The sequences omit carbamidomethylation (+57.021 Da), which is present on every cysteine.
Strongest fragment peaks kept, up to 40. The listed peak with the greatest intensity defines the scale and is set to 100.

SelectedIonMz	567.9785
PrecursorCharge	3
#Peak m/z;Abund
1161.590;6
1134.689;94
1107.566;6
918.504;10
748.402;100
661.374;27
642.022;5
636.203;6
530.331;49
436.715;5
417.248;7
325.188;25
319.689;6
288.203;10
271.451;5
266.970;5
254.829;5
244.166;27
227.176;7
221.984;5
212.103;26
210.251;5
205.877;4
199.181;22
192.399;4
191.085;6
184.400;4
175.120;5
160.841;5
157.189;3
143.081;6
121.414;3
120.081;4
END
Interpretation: LINSLNEGLSMLEIR
Assignment confidence: 0.99
Close rivals: none in contention
Calculated monoisotopic mass: 1700.9131 Da | Error: +0.3 ppm | Intensity explained: 48% | Bonds covered: 9 of 14 | Protein match: Hydroxymethylglutaryl-CoA synthase (LOC113505077, A0A7E5WRH5) | Location: 387-401 | Taxon: Trichoplusia ni | Order not fixed by the main ion series: N3-L5, N6-E7, G8-L9
Peaks accounted for:
- 175.120: y1
- 199.181: a2
- 227.176: b2
- 288.203: y2
- 417.248: y3
- 530.331: y4
- 661.374: y5
- 748.402: y6
- 918.504: y8
- 1161.590: y10

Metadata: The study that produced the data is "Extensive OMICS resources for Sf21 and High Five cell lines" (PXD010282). Species listed for the study: Spodoptera frugiperda and Trichoplusia ni. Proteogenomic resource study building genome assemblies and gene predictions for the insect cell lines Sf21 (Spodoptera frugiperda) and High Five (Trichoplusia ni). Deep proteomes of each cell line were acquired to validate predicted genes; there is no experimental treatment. Sample conditions: strain: High Five; material: cells; extract: tryptic peptides, high pH reversed-phase prefractionated; method: MaxQuant Andromeda peak list, HCD FTMS. For digestion, trypsin was used. Fragments with a clear isotope pattern were recalculated as singly charged ions.